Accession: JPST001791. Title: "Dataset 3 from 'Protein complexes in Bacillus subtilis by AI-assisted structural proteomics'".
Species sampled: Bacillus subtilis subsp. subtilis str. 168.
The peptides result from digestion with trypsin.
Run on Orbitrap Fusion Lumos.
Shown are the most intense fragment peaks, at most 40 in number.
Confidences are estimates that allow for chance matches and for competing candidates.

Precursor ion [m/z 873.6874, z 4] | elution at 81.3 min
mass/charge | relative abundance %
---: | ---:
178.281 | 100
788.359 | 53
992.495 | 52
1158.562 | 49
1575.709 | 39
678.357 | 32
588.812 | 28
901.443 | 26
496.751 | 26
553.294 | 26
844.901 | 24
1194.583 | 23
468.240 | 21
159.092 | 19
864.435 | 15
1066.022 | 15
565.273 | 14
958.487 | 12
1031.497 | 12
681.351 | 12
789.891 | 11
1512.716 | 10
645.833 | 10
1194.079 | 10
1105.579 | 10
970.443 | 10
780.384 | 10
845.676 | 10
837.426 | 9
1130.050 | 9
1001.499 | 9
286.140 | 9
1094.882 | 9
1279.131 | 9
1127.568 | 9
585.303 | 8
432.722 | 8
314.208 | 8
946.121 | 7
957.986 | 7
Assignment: HAGDIALWAGLAGGAESILIPEADYDM(+15.99)HEIIAR
ID confidence: probable, 90%
Elemental formula: C155H239N41O49S
Precursor mass error: +0.4 ppm
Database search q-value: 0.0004
Protein: ATP-dependent 6-phosphofructokinase (pfkA, O34529)
Fragment ions:
Imm-W	159.092
GDI internal	286.140
SIL internal	314.208
b8++	432.722
b9++	468.240
b10++	496.751
b11++	553.294
b6	565.273
b12++	588.812
b14++	645.833
b7	678.357
b15++	681.351
b17-H2O++	780.384
y13++	788.359
y14++	844.901
b8	864.435
y15++	901.443
y16++	957.986
y16++ M+1	958.487
b10	992.495
y17++	1001.499
y18++	1066.022
b11	1105.579
y20++	1130.050
y21++	1158.562
y22++	1194.079
y22++ M+1	1194.583
y24++	1279.131
y13	1575.709